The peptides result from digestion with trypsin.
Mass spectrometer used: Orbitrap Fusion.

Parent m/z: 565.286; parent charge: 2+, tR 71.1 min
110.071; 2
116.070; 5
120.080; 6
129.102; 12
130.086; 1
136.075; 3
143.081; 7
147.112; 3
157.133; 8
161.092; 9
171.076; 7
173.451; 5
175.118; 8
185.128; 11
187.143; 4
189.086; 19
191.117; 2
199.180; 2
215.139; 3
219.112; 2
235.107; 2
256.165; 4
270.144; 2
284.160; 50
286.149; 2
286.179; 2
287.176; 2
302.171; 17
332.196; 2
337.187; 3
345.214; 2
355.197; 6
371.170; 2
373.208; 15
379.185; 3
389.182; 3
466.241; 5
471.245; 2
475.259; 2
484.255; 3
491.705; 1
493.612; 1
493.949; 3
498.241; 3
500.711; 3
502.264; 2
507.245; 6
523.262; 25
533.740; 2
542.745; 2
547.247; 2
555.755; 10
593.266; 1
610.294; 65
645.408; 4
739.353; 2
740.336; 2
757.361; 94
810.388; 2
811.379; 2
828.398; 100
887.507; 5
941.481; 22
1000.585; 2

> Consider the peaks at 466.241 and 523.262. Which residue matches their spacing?
Difference 57.021, in line with glycine (G) (residue mass 57.021).

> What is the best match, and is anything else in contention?
  STIAFSGYQR (confident)

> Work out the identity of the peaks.
120.080 imm. F
136.075 imm. Y
157.133 int. IA-CO
161.092 a2
171.076 b2-H2O
175.118 y1
185.128 int. IA
187.143 int. TI-CO
189.086 b2
191.117 int. AF-CO
215.139 int. TI
219.112 int. AF
235.107 int. FS
284.160 b3-H2O
286.149 y2-NH3
302.171 b3
332.196 int. IAF
345.214 a4
355.197 b4-H2O
373.208 b4
379.185 y6²⁺
466.241 y3
471.245 y8²⁺
502.264 b5-H2O
523.262 y4
593.266 y5-NH3
610.294 y5
739.353 y6-H2O
740.336 y6-NH3
757.361 y6
810.388 y7-H2O
811.379 y7-NH3
828.398 y7
941.481 y8

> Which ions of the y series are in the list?
y1, y3, y4, y5, y6, y7 and y8.